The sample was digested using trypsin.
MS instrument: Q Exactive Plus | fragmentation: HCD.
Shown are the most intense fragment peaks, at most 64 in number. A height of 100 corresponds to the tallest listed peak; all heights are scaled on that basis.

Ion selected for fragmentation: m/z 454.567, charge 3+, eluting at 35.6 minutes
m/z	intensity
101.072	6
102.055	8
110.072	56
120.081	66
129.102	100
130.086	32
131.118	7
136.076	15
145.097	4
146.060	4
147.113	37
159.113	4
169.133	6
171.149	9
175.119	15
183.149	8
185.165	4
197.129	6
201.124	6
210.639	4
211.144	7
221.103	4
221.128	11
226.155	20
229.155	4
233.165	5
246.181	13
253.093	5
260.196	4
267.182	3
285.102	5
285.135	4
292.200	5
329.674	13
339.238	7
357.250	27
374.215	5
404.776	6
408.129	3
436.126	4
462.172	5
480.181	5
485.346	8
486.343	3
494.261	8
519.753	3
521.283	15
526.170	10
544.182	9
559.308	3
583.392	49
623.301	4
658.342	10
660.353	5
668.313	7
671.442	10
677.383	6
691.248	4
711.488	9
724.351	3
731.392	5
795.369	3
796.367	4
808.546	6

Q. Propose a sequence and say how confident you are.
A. HM[+15.9949]DGSFSVKPLK - 0.99

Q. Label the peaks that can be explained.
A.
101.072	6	n/a
102.055	8	n/a
110.072	56	immonium H
120.081	66	immonium F
129.102	100	y(1)-H2O
130.086	32	y(1)-NH3
131.118	7	n/a
136.076	15	n/a
145.097	4	n/a
146.060	4	n/a
147.113	37	y(1)
159.113	4	n/a
169.133	6	n/a
171.149	9	n/a
175.119	15	n/a
183.149	8	n/a
185.165	4	n/a
197.129	6	n/a
201.124	6	n/a
210.639	4	n/a
211.144	7	n/a
221.103	4	b(2)-CH4SO
221.128	11	n/a
226.155	20	n/a
229.155	4	n/a
233.165	5	n/a
246.181	13	n/a
253.093	5	n/a
260.196	4	y(2)
267.182	3	n/a
285.102	5	b(2)
285.135	4	n/a
292.200	5	n/a
329.674	13	n/a
339.238	7	y(3)-H2O
357.250	27	y(3)
374.215	5	n/a
404.776	6	n/a
408.129	3	n/a
436.126	4	n/a
462.172	5	n/a
480.181	5	b(5)-CH4SO
485.346	8	y(4)
486.343	3	n/a
494.261	8	n/a
519.753	3	n/a
521.283	15	n/a
526.170	10	b(5)-H2O
544.182	9	b(5)
559.308	3	n/a
583.392	49	n/a
623.301	4	n/a
658.342	10	n/a
660.353	5	n/a
668.313	7	n/a
671.442	10	y(6)
677.383	6	n/a
691.248	4	b(6)
711.488	9	n/a
724.351	3	n/a
731.392	5	n/a
795.369	3	n/a
796.367	4	n/a
808.546	6	n/a

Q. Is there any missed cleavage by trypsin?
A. None.